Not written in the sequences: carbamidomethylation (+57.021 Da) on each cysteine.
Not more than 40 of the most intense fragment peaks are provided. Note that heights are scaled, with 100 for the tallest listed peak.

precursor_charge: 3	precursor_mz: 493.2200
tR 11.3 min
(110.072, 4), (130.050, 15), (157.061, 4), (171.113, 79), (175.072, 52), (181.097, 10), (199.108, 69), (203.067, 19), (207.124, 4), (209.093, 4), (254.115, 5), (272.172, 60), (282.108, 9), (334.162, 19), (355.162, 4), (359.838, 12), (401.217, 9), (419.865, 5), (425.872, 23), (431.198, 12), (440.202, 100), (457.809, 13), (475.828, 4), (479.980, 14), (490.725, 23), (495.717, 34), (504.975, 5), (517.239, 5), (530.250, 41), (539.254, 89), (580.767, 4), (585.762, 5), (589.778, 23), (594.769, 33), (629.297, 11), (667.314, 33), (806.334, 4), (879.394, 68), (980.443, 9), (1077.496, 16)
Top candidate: DSPTPTPDHEEPR
Probability: 0.90
Modifications: none; Calculated monoisotopic mass: 1476.6481 Da; Intensity explained: 78%; Cleavages seen: 8 of 12; Organism: Homo sapiens
Peak assignments:
m/z 440.202: y7²⁺
m/z 539.254: y9²⁺
m/z 171.113: PT-CO internal
m/z 199.108: PT internal
m/z 879.394: y7
m/z 272.172: y2
m/z 175.072: a2
m/z 667.314: y5
m/z 490.725: y8²⁺
m/z 589.778: y10²⁺
m/z 425.872: y11³⁺
m/z 334.162: y5²⁺
m/z 203.067: b2
m/z 1077.496: y9
m/z 431.198: y7-H2O²⁺
m/z 629.297: y11-H2O²⁺
m/z 181.097: PT-H2O internal
m/z 980.443: y8
m/z 401.217: y3
m/z 282.108: b3-H2O
m/z 580.767: y10-H2O²⁺
m/z 110.072: H immonium

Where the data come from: The sample comes from Homo sapiens. Peptides were fragmented with HCD.